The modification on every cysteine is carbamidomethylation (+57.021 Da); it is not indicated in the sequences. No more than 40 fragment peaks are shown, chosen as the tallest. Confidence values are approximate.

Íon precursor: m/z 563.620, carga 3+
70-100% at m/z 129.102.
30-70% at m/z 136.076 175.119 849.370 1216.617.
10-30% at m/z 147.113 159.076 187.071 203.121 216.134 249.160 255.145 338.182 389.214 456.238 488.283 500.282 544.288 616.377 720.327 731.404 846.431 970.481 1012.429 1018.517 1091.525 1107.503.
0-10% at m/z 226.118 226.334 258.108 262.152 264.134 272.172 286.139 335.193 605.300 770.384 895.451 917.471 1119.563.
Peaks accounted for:
y1 +R 175.12
y3 +VD 389.21
y4 +V 488.28
y5 +K 616.38
y6 +N(+0.98) 731.40
y7 +D 846.43
y8 +A 917.47
y9 +T 1018.52
y10 +T 1119.56
y11 +P 1216.62
b2 +GE 187.07
b3 +A 258.11
a2 159.08
Rank 1: GEASKPTTADN(+0.98)KVVDR
Reliability: almost certain, 99%
Not ruled out: n/a
Formula: C69H117N21O28
Calculated monoisotopic mass: 1687.8377 Da
Share of listed intensity explained: 35%
Bonds covered: 12 of 15
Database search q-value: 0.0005
Protein: Microtubule-associated protein 6 (Map6, Q63560)
Neutral mass: 1687.838 Da
Order not fixed by the main ion series: G1-E2, S4-K5, V14-D15

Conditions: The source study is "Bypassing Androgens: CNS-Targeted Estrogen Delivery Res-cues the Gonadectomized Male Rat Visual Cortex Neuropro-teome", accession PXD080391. The sample derives from Rattus norvegicus. Recorded for this sample: strain: Brown Norway; material: visual cortex; treatment: orchiectomy. For digestion, trypsin was used. The data come from Orbitrap Exploris 480.